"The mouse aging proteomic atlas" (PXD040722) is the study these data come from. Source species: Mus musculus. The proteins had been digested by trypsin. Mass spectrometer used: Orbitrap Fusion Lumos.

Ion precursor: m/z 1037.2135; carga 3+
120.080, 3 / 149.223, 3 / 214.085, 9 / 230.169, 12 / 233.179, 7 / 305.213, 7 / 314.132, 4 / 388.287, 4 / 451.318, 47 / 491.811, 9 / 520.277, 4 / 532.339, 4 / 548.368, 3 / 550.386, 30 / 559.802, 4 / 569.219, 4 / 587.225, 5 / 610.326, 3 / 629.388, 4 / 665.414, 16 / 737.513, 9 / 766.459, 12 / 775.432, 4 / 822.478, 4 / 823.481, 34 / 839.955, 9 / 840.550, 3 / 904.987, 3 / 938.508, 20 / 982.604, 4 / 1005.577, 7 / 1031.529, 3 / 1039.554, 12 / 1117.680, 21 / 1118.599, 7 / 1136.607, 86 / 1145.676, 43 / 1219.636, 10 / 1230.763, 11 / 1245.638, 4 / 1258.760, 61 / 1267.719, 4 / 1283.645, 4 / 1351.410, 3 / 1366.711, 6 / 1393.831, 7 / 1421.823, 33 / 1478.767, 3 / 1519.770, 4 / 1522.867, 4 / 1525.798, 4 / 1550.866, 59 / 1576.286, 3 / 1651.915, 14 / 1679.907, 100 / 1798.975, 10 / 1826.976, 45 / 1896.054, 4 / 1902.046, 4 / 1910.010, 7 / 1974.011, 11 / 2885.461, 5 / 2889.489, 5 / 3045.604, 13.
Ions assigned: 451.318 is y1 | 550.386 is y2 | 665.414 is y3 | 766.459 is y4 | 823.481 is y5 | 938.508 is y6 | 1039.554 is y7 | 520.277 is y7^2 | 1136.607 is y8 | 1283.645 is y9 | 737.513 is b1 | 491.811 is b4^2 | 1145.676 is b5 | 1258.760 is b6 | 1421.823 is b7 | 1550.866 is b8 | 1679.907 is b9 | 1826.976 is b10 | 1974.011 is b11 | 1118.599 is y8-18 | 559.802 is y8-18^2 | 1219.636 is y9-64 | 1366.711 is y10-64 | 904.987 is b10-18^2 | 1910.010 is b11-64 | 1117.680 is a5 | 1230.763 is a6 | 1393.831 is a7 | 1522.867 is a8 | 1651.915 is a9 | 1798.975 is a10 | 1031.529 is precursor-17^3 | 314.132 is int. PTD | 569.219 is int. YEEF | 587.225 is int. PTDGTD | 120.080 is imm(F) | 305.213 is tag ion
Peptide call: [TMTpro]-K[TMTpro]TGSYIYEEFM[Oxidation]PTDGTDVK[TMTpro]
Confidence: confident
Precursor mass error: +1.3 ppm
Share of listed intensity explained: 85%
Backbone bonds with an ion: 16 of 18
Order taken from the database: T2-S4